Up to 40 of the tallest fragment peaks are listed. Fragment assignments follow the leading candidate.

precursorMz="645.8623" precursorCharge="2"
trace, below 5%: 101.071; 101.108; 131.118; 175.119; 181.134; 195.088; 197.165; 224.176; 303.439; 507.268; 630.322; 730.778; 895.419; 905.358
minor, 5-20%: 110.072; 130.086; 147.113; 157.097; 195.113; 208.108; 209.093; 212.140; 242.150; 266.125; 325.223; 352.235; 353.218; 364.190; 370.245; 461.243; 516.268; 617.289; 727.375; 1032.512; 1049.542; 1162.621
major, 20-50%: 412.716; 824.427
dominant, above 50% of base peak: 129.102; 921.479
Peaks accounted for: 101.07 (imm(Q)) | 101.11 (a1) | 175.12 (y1) | 195.11 (internal PP) | 224.18 (b2-18) | 242.15 (internal IQ) | 352.24 (b3-18) | 353.22 (b3-17) | 364.19 (y6^2+) | 370.25 (b3) | 412.72 (y7^2+) | 461.24 (y8^2+) | 516.27 (y9-18^2+) | 630.32 (y5) | 727.38 (y6) | 824.43 (y7) | 921.48 (y8) | 1032.51 (y9-17) | 1049.54 (y9) | 1162.62 (y10)
First choice: KIQPPPPQTER
Conf.: 99%
Mods: none; Formula: C57H95N17O17; Bond coverage: 7 of 10; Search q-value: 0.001

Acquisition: Enzymatic digestion was performed using trypsin. MS/MS acquired on Q Exactive HF-X.